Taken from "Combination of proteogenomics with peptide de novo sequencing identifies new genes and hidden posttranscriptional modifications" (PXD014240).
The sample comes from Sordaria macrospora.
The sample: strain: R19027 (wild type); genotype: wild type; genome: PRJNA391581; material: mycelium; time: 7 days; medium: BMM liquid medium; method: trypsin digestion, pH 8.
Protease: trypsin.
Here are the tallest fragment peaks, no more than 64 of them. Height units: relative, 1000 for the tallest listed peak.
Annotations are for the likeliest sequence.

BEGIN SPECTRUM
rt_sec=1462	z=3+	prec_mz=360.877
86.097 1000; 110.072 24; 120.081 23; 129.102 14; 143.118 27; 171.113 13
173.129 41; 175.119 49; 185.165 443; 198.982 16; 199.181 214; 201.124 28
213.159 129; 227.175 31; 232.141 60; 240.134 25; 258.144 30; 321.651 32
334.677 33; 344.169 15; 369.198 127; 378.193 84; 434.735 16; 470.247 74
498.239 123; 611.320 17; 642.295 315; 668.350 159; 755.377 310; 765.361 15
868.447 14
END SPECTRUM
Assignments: 86.097 (Imm-L/I), 185.165 (a2+), 755.377 (y7+), 199.181 (int(LL-CO)), 668.350 (y6+), 213.159 (b2+), 369.198 (y3+), 498.239 (y4+), 378.193 (y7++), 232.141 (y2+), 175.119 (y1+), 173.129 (int(LS-CO)), 334.677 (y6++), 227.175 (int(LL)), 258.144 (int(LSG)), 201.124 (int(LS)), 143.118 (int(GI-CO)), 240.134 (int(LSG-H2O)), 110.072 (Imm-H), 611.320 (y5+), 434.735 (y8++), 171.113 (int(GI))
Putative IDs:
#1 VLLSGIEHGR, 80%
#2 LVIIGDTHGR, 20%
Precursor neutral mass: 1079.609 Da